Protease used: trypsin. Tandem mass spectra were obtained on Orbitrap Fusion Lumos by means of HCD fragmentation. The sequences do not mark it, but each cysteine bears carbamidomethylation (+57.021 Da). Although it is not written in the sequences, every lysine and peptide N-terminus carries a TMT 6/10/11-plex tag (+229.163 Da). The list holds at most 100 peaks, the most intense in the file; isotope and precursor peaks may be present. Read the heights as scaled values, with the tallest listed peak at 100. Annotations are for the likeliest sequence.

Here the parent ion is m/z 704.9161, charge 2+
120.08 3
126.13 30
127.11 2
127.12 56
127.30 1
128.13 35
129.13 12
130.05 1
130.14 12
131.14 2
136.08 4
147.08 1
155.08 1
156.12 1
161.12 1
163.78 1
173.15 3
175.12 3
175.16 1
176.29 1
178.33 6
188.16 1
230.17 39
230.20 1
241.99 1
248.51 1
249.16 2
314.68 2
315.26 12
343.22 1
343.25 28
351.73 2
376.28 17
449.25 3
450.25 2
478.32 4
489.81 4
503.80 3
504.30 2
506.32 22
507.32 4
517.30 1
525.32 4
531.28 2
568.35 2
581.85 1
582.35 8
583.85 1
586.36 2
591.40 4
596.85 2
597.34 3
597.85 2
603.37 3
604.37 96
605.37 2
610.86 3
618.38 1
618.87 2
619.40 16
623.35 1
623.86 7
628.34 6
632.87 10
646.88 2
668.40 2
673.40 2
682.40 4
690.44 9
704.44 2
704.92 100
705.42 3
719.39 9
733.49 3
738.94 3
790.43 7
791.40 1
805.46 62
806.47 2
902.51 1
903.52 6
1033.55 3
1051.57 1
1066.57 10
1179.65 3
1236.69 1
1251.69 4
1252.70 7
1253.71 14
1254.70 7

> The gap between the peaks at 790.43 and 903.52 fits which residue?
Here the gap is 113.09, a match for leucine or isoleucine (L/I) with its residue mass of 113.08.

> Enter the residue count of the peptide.
It contains 8 residues.

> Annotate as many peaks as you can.
126.13 reporter | 127.12 reporter | 128.13 reporter | 129.13 reporter | 130.14 reporter | 131.14 reporter | 136.08 imm Y | 230.17 tag ion | 315.26 a1 | 343.25 b1 | 376.28 y1 | 478.32 a2 | 506.32 b2 | 507.32 b2 M+1 | 586.36 y3-H2O | 591.40 a3 | 604.37 y3 | 605.37 y3 M+1 | 619.40 b3 | 690.44 b4 | 704.92 precursor++ | 705.42 precursor++ M+1 | 719.39 y4 | 790.43 y5 | 805.46 b5 | 806.47 b5 M+1 | 903.52 y6 | 1033.55 b7 | 1066.57 y7

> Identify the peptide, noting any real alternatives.
LYLADPMK (very high, 99%)

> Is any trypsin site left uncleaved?
Zero missed sites.

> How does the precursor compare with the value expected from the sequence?
Theoretical m/z = 704.9174, thus error = -1.8 ppm.